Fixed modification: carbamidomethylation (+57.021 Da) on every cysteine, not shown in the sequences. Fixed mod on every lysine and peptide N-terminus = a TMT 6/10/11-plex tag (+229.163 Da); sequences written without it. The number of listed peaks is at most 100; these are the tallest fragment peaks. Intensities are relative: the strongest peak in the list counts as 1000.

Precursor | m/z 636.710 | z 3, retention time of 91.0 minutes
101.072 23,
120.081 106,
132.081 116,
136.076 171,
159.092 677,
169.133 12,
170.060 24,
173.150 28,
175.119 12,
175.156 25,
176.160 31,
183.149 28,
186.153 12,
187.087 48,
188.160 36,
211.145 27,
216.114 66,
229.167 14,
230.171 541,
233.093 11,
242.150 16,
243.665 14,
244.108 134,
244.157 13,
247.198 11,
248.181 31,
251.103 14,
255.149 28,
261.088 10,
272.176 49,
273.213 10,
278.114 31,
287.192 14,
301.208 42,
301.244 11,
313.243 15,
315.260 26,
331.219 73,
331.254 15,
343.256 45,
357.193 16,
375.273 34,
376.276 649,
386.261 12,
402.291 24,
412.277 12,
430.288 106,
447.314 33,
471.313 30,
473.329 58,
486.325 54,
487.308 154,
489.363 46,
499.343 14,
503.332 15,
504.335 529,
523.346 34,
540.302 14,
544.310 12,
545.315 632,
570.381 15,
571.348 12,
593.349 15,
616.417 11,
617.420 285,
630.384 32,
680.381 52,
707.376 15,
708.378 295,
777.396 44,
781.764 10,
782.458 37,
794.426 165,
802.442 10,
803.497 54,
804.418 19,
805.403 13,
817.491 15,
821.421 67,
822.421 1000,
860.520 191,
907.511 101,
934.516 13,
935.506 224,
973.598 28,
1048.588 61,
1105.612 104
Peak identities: 376.276: y1 +K; 504.335: y2 +Q; 617.420: y3 +L; 803.497: y4 +W; 860.520: y5 +G; 973.598: y6 +L; 487.308: y6 2+; 331.219: b1 +T; 430.288: b2 +V; 545.315: b3 +D; 708.378: b4 +Y; 822.421: b5 +N; 935.506: b6 +I; 1048.588: b7 +L; 1105.612: b8 +G; 486.325: y2-H2O; 244.157: y2-NH3 2+; 412.277: b2-H2O; 804.418: b5-H2O; 402.291: a2; 680.381: a4; 794.426: a5; 907.511: a6; 216.114: int(GW-CO); 242.150: int(LQ); 244.108: int(GW); 278.114: int(YN); 357.193: int(LGW); 101.072: imm Q; 136.076: imm Y; 159.092: imm W; 230.171: whole tag
Ranking:
  TVDYNILGWLQK, probability 99%
Mods: only the fixed ones | Intensity explained: 81% | Bond coverage: 11 of 11 | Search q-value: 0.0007 | Protein match: Myosin-7 (Myh7, Q91Z83) | Position in protein: 585-596 | Taxon: Mus musculus | Neutral mass: 1907.108 Da | Cleavage: one end was not made by the enzyme

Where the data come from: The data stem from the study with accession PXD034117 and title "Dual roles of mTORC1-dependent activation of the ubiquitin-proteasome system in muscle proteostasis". The specimen is from Mus musculus. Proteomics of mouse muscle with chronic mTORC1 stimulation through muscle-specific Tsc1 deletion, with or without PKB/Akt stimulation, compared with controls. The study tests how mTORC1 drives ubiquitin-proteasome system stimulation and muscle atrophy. Enzymatic digestion was performed using trypsin. The measurements were made on Q Exactive HF.